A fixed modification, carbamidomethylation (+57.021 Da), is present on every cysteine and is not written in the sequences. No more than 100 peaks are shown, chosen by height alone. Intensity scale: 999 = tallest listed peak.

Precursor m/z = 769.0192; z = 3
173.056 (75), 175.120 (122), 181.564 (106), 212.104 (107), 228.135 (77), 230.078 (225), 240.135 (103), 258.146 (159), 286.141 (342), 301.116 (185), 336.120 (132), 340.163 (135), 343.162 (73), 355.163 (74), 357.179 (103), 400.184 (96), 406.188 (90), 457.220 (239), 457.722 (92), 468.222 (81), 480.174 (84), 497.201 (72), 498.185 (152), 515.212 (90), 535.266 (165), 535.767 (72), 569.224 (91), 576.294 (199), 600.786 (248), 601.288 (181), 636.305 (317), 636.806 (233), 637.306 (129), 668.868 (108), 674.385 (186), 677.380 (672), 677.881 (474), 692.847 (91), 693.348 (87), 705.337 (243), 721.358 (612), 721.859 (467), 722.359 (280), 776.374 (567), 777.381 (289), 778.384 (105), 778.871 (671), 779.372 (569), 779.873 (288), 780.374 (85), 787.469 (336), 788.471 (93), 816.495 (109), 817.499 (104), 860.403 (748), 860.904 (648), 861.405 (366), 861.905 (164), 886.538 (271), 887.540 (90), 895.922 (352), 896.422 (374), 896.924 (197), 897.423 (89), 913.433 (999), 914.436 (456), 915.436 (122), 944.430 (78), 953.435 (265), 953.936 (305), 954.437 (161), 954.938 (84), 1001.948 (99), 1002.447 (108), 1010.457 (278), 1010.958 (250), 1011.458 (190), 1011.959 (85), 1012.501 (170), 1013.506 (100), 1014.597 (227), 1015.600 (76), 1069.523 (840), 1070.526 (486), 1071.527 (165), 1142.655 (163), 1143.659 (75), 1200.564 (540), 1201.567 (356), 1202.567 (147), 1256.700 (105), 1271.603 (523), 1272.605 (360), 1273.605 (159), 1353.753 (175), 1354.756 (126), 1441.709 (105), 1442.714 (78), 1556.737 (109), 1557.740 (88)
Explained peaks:
ion	m/z
b2	173.056
y1	175.120
int LN	228.135
int ND	230.078
a3	258.146
b3	286.141
int NDA	301.116
int YDG	336.120
int LND	343.162
int DGLA	357.179
b4	400.184
y3	406.188
y7 2+	457.220
y7 2+ 13C	457.722
b5-H2O	497.201
b5-NH3	498.185
b5	515.212
y9 2+	535.266
y9 2+ 13C	535.767
b6-NH3	569.224
y4	576.294
y10 2+	600.786
y10 2+ 13C	601.288
y11 2+	636.305
y11 2+ 13C	636.806
y11 2+ 13C2	637.306
y12 2+	692.847
y12 2+ 13C	693.348
y5	705.337
y13 2+	721.358
y13 2+ 13C	721.859
y13 2+ 13C2	722.359
y6	776.374
y6 13C	777.381
y6 13C2	778.384
y14 2+	778.871
y14 2+ 13C	779.372
y14 2+ 13C2	779.873
y14 2+ 13C3	780.374
y15 2+	860.403
y15 2+ 13C	860.904
y15 2+ 13C2	861.405
y15 2+ 13C3	861.905
y16 2+	895.922
y16 2+ 13C	896.422
y16 2+ 13C2	896.924
y16 2+ 13C3	897.423
y7	913.433
y7 13C	914.436
y7 13C2	915.436
y17-H2O 2+	944.430
y17 2+	953.435
y17 2+ 13C	953.936
y17 2+ 13C2	954.437
y17 2+ 13C3	954.938
y18-NH3 2+	1001.948
y18-NH3 2+ 13C	1002.447
y18 2+	1010.457
y18 2+ 13C	1010.958
y18 2+ 13C2	1011.458
y18 2+ 13C3	1011.959
y8	1012.501
y8 13C	1013.506
y9	1069.523
y9 13C	1070.526
y9 13C2	1071.527
y10	1200.564
y10 13C	1201.567
y10 13C2	1202.567
y11	1271.603
y11 13C	1272.605
y11 13C2	1273.605
y13	1441.709
y13 13C	1442.714
y14	1556.737
y14 13C	1557.740
Candidates, best first:
- DGLNDAYDGLAMGVHAEK[Acetyl]CAR [confident, 99%]
Mass error: +4.1 ppm
Intensity explained: 82%
Backbone bonds with an ion: 18 of 20
Protein match: Acetyl-CoA acetyltransferase (ERG10, P41338)
Protein positions: 149-169
Taxon: Saccharomyces cerevisiae
Observed mass: 2304.036 Da

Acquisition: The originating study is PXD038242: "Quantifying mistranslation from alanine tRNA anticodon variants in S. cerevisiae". The sample comes from Saccharomyces cerevisiae. Recorded for this sample: material: cells; medium: medium lacking leucine and uracil. Enzyme: trypsin. Fragmentation by HCD; spectra measured on Orbitrap Eclipse.